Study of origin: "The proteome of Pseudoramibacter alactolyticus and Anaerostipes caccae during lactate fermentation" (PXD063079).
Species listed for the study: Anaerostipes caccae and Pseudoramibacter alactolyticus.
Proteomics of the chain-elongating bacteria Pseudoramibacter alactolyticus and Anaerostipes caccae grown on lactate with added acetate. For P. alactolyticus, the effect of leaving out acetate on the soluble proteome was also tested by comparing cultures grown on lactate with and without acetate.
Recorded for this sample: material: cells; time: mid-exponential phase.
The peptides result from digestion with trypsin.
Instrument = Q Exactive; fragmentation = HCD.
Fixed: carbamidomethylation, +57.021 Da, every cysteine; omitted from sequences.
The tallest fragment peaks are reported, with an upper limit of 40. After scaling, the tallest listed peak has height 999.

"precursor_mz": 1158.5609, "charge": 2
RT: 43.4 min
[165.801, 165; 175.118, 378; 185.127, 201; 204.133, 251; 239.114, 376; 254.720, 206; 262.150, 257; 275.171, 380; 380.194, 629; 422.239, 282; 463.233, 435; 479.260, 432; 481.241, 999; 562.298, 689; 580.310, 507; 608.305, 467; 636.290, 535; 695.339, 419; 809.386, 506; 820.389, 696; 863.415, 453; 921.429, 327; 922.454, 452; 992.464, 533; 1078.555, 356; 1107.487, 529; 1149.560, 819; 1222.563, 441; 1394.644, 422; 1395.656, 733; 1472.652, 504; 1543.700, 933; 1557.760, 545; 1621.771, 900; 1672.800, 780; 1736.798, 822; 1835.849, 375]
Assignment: IASPFTGVAHDLGETPDEGFAGK
How sure: 99%
Theoretical neutral mass: 2315.1070 Da | Precursor error: +0.1 ppm | Bonds covered: 11 of 22 | Protein's organism: Pseudoramibacter alactolyticus
Peaks accounted for: 204.133: y2 | 275.171: y3 | 422.239: y4 | 479.260: y5 | 608.305: y6 | 820.389: y8 | 921.429: y9 | 1107.487: y11 | 1472.652: y14 | 1543.700: y15 | 185.127: b2 | 1149.560: parent-18(2+)